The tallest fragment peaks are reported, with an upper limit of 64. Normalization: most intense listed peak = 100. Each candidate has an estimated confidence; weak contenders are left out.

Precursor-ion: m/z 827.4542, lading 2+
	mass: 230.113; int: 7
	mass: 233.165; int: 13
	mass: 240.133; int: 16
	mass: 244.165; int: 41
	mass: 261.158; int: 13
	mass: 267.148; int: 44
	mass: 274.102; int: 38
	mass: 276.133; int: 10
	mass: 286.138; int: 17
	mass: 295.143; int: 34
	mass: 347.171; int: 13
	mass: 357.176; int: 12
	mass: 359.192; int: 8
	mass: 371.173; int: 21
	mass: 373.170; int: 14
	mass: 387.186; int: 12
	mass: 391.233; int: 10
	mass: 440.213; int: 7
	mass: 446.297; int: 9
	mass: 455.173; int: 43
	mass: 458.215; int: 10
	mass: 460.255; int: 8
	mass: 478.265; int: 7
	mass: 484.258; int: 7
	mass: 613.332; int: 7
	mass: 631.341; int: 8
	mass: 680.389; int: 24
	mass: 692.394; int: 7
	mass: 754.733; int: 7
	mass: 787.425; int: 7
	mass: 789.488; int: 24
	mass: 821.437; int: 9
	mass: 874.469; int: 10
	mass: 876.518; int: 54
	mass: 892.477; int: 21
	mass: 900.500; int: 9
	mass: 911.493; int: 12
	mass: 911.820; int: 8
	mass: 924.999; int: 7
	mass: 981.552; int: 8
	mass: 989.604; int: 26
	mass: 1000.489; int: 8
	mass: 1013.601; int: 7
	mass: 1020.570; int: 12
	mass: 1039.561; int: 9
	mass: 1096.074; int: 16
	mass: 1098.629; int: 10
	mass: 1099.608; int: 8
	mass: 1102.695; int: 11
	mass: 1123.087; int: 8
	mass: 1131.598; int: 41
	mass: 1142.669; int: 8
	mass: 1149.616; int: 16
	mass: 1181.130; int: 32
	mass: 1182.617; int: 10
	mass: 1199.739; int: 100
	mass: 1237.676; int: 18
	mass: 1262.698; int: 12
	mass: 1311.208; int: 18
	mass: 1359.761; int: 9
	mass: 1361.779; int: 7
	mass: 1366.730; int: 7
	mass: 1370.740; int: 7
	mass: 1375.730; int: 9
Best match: FFC(cam)PLISPFVTVVK
P(correct): 99%
Formula: C82H124N16O18S
Error: -3.7 ppm
Intensity explained: 39%
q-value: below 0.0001
Residues the ladder does not order: P8-V10, T11-K14
Identified fragments:
a2	267.148
b2	295.143
int C(cam)PL	371.173
y4	446.297
b3	455.173
int C(cam)PLI	484.258
y12^2	680.389
y7	789.488
y8	876.518
y9	989.604
y10	1102.695
y11	1199.739
y12	1359.761

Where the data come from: The sample originates from Phaeodactylum tricornutum. The study follows the in vivo localisation of fluorescently tagged iron starvation induced proteins in the diatom Phaeodactylum tricornutum under different iron sources and iron status. A global proteomic analysis compared iron-deficient cells with iron-deficient cells exposed to the siderophore-analogue gallium-desferrichrome (Ga(III)-DFCH) to identify cellular responses to siderophores. Sample details: material: cells. Cleavage enzyme: trypsin. Spectra from Q Exactive Plus.